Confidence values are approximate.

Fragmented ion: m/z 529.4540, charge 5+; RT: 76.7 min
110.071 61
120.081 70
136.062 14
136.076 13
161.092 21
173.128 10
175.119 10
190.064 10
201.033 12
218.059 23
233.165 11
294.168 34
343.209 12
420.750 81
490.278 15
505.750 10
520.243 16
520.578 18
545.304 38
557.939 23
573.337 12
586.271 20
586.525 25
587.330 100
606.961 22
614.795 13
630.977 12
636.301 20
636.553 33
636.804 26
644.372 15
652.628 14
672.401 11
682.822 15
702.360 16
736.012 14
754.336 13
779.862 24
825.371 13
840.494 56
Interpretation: TSLHADEAFLGHYQFSHDPFAPR
ID confidence: 0.90
Molecular formula: C121H167N33O35
Calculated mass: 2642.2302 Da
Error: +1.3 ppm
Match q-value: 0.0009
Organism: Pseudomonas aeruginosa
Observed mass: 2642.234 Da
Order not fixed by the main ion series: T1-E7, G11-H12, Y13-H17, A21-P22
Matched peaks: y5 (587.33), F immonium (120.08), H immonium (110.07), y5++ (294.17), y13++ (779.86), y14+++ (557.94), y15+++ (606.96), a2 (161.09), y13+++ M+1 (520.58), y13+++ (520.24), y6 (702.36), y4 (490.28), y11++ (682.82), b7 (754.34), Y immonium (136.08), b8 (825.37), y3 (343.21), y1 (175.12)

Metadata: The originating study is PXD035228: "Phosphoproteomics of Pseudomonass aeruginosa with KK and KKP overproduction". The sample derives from Pseudomonas aeruginosa PAO1. Digestion of the proteins employed trypsin. The fragmentation method was HCD, and the measurements were made on Q Exactive HF.